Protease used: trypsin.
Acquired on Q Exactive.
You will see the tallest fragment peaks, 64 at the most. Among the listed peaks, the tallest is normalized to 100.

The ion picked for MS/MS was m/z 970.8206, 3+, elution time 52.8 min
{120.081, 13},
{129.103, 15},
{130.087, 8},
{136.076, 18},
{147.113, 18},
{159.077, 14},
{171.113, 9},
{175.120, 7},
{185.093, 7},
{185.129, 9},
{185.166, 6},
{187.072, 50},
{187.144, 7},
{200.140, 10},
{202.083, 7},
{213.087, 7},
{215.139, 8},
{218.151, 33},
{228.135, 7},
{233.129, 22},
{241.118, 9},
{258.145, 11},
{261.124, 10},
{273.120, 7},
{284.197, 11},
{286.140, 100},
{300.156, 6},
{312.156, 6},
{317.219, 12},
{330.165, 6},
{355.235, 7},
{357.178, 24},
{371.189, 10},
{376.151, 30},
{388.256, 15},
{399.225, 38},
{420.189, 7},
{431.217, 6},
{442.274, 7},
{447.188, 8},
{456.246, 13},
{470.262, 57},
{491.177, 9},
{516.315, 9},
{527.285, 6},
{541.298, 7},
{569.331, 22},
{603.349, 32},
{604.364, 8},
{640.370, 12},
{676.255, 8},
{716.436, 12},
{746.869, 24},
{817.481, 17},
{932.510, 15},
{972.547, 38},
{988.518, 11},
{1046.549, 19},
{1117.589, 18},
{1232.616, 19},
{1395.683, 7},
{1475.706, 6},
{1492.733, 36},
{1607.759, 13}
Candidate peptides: {"DAVIAVASNFTTLDPYDANDTLSQAVAK": "confident"}
Molecular formula: C127H200N32O46
Monoisotopic mass: 2909.4294 Da
Error: +3.6 ppm
Bonds covered: 22 of 27
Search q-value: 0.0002
Neutral mass: 2909.440 Da
Ions assigned:
{120.081, 13} imm. F,
{129.103, 15} y1-H2O,
{130.087, 8} y1-NH3,
{136.076, 18} imm. Y,
{147.113, 18} y1,
{159.077, 14} a2,
{171.113, 9} AV internal,
{175.120, 7} unknown,
{185.093, 7} DP-CO internal,
{185.129, 9} IA internal,
{185.166, 6} unknown,
{187.072, 50} b2,
{187.144, 7} TL-CO internal,
{200.140, 10} y2-H2O,
{202.083, 7} SN internal,
{213.087, 7} DP internal,
{215.139, 8} TL internal,
{218.151, 33} y2,
{228.135, 7} unknown,
{233.129, 22} PY-CO internal,
{241.118, 9} unknown,
{258.145, 11} a3,
{261.124, 10} PY internal,
{273.120, 7} ASN internal,
{284.197, 11} AVI internal,
{286.140, 100} b3,
{300.156, 6} unknown,
{312.156, 6} TLD-H2O internal,
{317.219, 12} y3,
{330.165, 6} TLD internal,
{355.235, 7} AVIA internal,
{357.178, 24} unknown,
{371.189, 10} unknown,
{376.151, 30} DPY internal,
{388.256, 15} y4,
{399.225, 38} b4,
{420.189, 7} ASNF internal,
{431.217, 6} TTLD internal,
{442.274, 7} unknown,
{447.188, 8} PYDA internal,
{456.246, 13} unknown,
{470.262, 57} b5,
{491.177, 9} DPYD internal,
{516.315, 9} y5,
{527.285, 6} unknown,
{541.298, 7} unknown,
{569.331, 22} b6,
{603.349, 32} y6,
{604.364, 8} unknown,
{640.370, 12} b7,
{676.255, 8} PYDAND internal,
{716.436, 12} y7,
{746.869, 24} y14^2+,
{817.481, 17} y8,
{932.510, 15} y9,
{972.547, 38} unknown,
{988.518, 11} b10,
{1046.549, 19} y10,
{1117.589, 18} y11,
{1232.616, 19} y12,
{1395.683, 7} y13,
{1475.706, 6} y14-NH3,
{1492.733, 36} y14,
{1607.759, 13} y15